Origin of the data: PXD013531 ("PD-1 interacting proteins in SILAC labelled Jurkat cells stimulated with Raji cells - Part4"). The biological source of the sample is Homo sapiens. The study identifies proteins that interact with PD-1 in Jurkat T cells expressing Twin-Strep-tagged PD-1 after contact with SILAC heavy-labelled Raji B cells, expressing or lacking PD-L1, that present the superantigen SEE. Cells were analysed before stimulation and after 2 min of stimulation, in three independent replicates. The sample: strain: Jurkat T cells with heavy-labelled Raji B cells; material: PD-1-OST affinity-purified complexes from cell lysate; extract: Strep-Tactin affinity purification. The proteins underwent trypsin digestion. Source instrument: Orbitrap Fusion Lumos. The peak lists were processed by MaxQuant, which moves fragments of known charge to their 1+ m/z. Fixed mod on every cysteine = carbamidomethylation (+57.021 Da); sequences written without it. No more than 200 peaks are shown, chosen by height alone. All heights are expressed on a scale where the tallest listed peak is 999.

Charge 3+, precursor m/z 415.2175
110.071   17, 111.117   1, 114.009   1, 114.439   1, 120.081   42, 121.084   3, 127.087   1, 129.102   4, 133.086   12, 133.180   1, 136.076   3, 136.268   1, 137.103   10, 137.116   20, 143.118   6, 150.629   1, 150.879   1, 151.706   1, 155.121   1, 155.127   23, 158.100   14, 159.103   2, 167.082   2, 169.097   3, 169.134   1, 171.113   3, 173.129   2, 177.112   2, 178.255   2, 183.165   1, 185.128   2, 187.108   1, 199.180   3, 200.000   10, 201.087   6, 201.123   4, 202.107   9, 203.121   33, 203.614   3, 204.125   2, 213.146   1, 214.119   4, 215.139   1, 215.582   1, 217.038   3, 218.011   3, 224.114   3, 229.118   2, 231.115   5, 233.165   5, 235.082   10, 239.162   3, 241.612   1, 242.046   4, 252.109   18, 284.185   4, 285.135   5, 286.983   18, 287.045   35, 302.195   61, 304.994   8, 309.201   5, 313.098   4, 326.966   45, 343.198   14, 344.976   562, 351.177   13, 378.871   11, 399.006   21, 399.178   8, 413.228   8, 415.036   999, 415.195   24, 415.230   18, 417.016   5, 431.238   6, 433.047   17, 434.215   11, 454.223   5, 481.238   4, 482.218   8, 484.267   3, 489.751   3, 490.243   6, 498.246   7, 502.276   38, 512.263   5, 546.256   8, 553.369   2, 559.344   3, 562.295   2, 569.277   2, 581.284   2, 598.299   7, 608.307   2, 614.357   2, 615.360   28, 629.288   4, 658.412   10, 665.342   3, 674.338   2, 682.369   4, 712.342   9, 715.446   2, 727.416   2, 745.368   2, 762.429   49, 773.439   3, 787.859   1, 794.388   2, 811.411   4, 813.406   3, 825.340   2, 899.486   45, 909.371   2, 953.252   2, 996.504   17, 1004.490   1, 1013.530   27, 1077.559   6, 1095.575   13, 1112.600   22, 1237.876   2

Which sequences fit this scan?
* MVNHFIAEFK(+8.01) (confidence 0.99)

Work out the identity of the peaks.
155.127,y1
302.195,y2
431.238,y3
502.276,y4
615.360,y5
762.429,y6
899.486,y7
1013.530,y8
1112.600,y9
231.115,b2
482.218,b4
241.612,b4^2
629.288,b5
813.406,b7
137.116,y1-H2O
284.185,y2-H2O
413.228,y3-H2O
484.267,y4-H2O
996.504,y8-NH3
1095.575,y9-NH3
203.121,a2
454.223,a4
351.177,int VNH
399.178,int NHF
498.246,int VNHF
512.263,int NHFI
110.071,imm. H
120.081,imm. F
121.084,imm. F isotope
204.125,a2 isotope

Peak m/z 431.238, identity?
m/z 431.238 is identified as y3, representing the last 3 residues (EFK), charge 1+.

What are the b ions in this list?
b2, b4, b5 and b7.

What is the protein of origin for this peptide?
Heat shock cognate 71 kDa protein (HSPA8, P11142), residues 237 to 246.

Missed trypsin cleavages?
The peptide contains none.